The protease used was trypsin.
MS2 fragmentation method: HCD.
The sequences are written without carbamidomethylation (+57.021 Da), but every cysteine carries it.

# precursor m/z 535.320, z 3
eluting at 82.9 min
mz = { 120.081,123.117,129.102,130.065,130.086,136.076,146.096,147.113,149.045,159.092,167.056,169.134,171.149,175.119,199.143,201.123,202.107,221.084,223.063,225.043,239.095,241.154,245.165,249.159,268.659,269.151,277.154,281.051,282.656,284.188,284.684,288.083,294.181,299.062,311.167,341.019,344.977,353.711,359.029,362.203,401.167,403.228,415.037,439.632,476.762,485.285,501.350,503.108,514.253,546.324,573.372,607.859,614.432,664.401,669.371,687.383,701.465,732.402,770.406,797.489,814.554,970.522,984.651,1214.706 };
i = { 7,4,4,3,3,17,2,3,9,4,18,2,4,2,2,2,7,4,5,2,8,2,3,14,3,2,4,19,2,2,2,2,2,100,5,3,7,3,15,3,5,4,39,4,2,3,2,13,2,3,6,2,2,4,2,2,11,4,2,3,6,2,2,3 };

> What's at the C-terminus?
Lysine (K)

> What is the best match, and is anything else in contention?
IYIDDGLISLVVRK
Assignment confidence: 0.99

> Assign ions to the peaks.
129.10,y1-H2O
130.09,y1-NH3
136.08,immonium Y
147.11,y1
249.16,a2
277.15,b2
501.35,y4
607.86,y11^2
614.43,y5
664.40,y12^2
701.47,y6
814.55,y7
984.65,y9
1214.71,y11